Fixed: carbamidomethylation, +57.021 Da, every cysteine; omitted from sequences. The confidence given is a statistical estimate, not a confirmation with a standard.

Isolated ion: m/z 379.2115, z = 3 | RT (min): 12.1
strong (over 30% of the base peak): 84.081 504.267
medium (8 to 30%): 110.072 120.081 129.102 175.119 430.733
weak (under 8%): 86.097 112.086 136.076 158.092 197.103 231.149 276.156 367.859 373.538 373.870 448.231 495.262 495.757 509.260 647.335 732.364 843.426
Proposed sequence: KFGREELTR
Estimated confidence: 0.99
Elemental formula: C49H82N16O15
Precursor mass error: -1.7 ppm
Protein's organism: Caulobacter vibrioides
Measured neutral mass: 1134.613 Da
Order not fixed by the main ion series: F2-R4, E5-L7
Labelled peaks: [(84.081, "immonium K-NH3"), (86.097, "immonium L/I"), (112.086, "immonium R-NH3"), (120.081, "immonium F"), (158.092, "y1-NH3"), (175.119, "y1"), (373.538, "precursor-NH3³⁺"), (430.733, "b7²⁺"), (495.262, "y8-H2O²⁺"), (495.757, "y8-NH3²⁺"), (504.267, "y8²⁺"), (647.335, "y5"), (843.426, "b7-NH3")]

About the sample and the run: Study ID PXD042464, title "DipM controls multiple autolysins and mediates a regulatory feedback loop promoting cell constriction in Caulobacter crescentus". The sample was obtained from Caulobacter vibrioides. Proteolysis was carried out with trypsin. Instrument: Q Exactive Plus, HCD.